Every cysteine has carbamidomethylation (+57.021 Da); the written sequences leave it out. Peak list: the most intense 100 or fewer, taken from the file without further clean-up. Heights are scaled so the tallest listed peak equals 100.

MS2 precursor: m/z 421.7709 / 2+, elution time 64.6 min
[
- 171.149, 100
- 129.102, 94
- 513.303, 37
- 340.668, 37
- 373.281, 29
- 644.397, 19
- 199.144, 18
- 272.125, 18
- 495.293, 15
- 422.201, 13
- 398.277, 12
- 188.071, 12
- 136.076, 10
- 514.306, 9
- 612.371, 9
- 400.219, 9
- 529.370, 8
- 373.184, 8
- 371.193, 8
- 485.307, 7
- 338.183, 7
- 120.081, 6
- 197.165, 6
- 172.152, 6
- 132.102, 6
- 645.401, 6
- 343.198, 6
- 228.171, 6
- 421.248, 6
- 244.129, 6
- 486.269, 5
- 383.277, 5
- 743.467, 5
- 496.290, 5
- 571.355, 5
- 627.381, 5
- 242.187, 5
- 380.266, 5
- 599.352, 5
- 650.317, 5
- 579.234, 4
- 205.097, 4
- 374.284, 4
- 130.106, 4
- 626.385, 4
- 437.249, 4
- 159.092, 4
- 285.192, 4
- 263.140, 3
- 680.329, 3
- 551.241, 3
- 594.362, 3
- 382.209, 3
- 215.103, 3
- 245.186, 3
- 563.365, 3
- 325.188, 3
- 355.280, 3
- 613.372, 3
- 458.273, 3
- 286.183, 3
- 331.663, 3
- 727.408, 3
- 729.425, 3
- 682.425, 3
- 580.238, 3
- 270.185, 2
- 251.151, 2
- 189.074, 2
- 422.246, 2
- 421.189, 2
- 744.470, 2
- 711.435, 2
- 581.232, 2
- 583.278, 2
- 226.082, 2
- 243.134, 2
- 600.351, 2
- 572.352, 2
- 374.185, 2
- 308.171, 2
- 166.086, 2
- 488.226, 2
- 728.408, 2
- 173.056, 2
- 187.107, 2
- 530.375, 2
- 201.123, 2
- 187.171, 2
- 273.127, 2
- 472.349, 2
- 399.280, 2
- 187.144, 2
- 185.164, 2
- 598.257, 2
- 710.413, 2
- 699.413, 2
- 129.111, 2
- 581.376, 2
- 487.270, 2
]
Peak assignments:
y1: 132.102
a2: 171.149
a2 isotope: 172.152
b2: 199.144
y2: 245.186
int(VDG): 272.125
int(VDG) isotope: 273.127
int(GVK): 285.192
a4: 343.198
b4: 371.193
y3: 373.281
y3 isotope: 374.284
int(GVKL): 398.277
int(GVKL) isotope: 399.280
int(DGVK): 400.219
y4: 472.349
y5: 529.370
y5 isotope: 530.375
y6-H2O: 626.385
y6: 644.397
y6 isotope: 645.401
b7: 711.435
y7: 743.467
y7 isotope: 744.470
Best hit: VVDGVKLL (confidence 0.99)
Formula: C39H71N9O11
Mass error: -0.1 ppm
Intensity explained: 38%
Backbone bonds with an ion: 7 of 7
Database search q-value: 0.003
Protein: Creatine kinase B-type (CKB, P12277)
Location: 353-360
Species: Homo sapiens

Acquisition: The sample derives from Homo sapiens. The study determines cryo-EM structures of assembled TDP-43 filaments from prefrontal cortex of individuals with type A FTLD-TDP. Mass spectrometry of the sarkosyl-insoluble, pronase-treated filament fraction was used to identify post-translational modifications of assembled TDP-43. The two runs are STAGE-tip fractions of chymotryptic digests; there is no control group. Digestion was done with chymotrypsin. Mass spectrometer Orbitrap Eclipse, fragmentation HCD.